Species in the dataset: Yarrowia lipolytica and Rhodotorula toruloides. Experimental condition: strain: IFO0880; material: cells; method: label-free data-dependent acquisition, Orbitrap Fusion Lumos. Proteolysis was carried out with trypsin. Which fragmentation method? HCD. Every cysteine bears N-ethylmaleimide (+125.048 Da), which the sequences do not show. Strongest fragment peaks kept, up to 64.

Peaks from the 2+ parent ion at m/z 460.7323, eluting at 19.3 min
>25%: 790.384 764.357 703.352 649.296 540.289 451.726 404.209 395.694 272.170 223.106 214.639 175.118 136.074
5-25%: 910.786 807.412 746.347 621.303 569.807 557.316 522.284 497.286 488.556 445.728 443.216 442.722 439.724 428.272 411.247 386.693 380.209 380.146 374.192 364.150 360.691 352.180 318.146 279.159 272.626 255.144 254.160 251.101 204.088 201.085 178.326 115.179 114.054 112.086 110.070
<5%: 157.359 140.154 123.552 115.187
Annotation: {"175.118": "y1+", "272.170": "y2+", "428.272": "y3+", "557.316": "y4+", "279.159": "y4++", "360.691": "y5++", "807.412": "y6+", "404.209": "y6++", "114.054": "b1+", "201.085": "b2+", "364.150": "b3+", "649.296": "b5+", "746.347": "b6+", "254.160": "y2-H2O+", "255.144": "y2-NH3+", "411.247": "y3-NH3+", "540.289": "y4-NH3+", "703.352": "y5-NH3+", "352.180": "y5-NH3++", "790.384": "y6-NH3+", "395.694": "y6-NH3++", "451.726": "parent-H2O++", "223.106": "internal SY-CO", "251.101": "internal SY", "380.146": "internal SYE", "112.086": "imm R-NH3", "136.074": "imm Y"}
Plausible peptides:
#1 (+42.01)-ASYERPR - 0.99
Formula: C39H61N13O13; Calculated mass: 919.4512 Da; Cleavages seen: 6 of 6; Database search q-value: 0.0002; From protein: Sorting nexin MVP1 (FGENESH: predicted gene_18.5, A0A0K3CR68); Neutral mass: 919.450 Da; Order not shown by the fragments: none